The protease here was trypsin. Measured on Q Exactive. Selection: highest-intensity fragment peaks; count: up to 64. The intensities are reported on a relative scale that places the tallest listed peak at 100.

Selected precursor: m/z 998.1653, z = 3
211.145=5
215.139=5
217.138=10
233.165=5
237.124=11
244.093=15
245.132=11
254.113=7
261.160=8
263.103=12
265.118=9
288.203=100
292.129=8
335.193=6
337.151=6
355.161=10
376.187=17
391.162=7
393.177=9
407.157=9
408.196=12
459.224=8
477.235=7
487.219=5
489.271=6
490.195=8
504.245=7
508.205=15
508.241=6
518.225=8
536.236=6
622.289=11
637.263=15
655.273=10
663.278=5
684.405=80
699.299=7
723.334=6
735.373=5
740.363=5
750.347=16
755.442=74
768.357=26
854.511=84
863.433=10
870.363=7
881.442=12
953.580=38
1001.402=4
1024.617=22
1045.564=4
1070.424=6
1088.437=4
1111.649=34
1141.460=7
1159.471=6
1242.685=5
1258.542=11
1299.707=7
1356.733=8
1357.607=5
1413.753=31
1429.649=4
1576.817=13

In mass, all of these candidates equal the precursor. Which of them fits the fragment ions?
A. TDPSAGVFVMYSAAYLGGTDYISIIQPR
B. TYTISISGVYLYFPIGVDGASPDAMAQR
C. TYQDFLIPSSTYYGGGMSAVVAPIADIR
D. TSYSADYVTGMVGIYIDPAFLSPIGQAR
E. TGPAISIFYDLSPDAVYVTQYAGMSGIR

Option C. b and y ions with a match: 0 for A, 1 for B, 18 for C, 0 for D and 1 for E.

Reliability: confident, 99%
Peak annotations: {"288.203": "y2", "684.405": "y6", "755.442": "y7", "854.511": "y8", "953.580": "y9", "1024.617": "y10", "1111.649": "y11", "1242.685": "y12", "1299.707": "y13", "1356.733": "y14", "1413.753": "y15", "1576.817": "y16", "265.118": "b2", "393.177": "b3", "508.205": "b4", "655.273": "b5", "768.357": "b6", "881.442": "b7", "490.195": "b4-H2O", "637.263": "b5-H2O", "750.347": "b6-H2O", "863.433": "b7-H2O", "237.124": "a2", "740.363": "a6", "211.145": "internal IP", "233.165": "internal FL-CO", "244.093": "internal QD", "261.160": "internal FL", "263.103": "internal DF", "292.129": "internal YQ", "376.187": "internal DFL", "391.162": "internal QDF", "407.157": "internal YQD", "489.271": "internal DFLI", "504.245": "internal QDFL", "536.236": "internal PSSTY", "699.299": "internal PSSTYY"}